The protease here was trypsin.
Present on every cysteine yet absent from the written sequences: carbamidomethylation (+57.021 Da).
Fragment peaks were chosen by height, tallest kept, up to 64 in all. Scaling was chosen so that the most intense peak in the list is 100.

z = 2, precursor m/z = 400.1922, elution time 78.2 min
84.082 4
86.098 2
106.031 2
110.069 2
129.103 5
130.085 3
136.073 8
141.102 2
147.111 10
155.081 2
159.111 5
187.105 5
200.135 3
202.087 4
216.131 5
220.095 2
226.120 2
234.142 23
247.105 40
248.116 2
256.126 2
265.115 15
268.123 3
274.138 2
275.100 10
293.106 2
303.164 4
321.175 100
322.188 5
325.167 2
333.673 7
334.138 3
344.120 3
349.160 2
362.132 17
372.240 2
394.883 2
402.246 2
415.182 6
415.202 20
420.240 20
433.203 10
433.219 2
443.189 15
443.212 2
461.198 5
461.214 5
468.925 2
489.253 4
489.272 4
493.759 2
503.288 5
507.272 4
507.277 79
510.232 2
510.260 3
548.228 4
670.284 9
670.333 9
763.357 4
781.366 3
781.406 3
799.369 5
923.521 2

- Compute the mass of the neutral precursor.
  798.370 Da, obtained as 2 × (m/z − 1.00728).

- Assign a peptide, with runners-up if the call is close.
  * EYSVSSK: 0.99

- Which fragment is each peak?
  y3 (321.175), y5 (507.277), y2 (234.142), y4 (420.240), b3-18 (362.132), a2 (265.115), y1 (147.111), b2-18 (275.100), y6 (670.333), imm(Y) (136.073), y2-18 (216.131), precursor (799.369), internal SV (187.105), internal SV-28 (159.111), b4-18 (461.198), b5-18 (548.228), y3-18 (303.164), y1-17 (130.085), internal SVS-18 (256.126), internal SVS (274.138)

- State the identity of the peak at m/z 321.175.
  m/z 321.175 is labelled y3, which refers to the last 3 residues (SSK), charge 1+.

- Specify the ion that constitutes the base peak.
  m/z: 321.175 | Ion: y3 | Description: the last 3 residues (SSK), charge 1+

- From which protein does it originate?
  36 kDa antigen (HP_1488, P94851, Helicobacter pylori), residues 46 to 52.

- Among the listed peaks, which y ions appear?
  y1, y2, y3, y4, y5 and y6.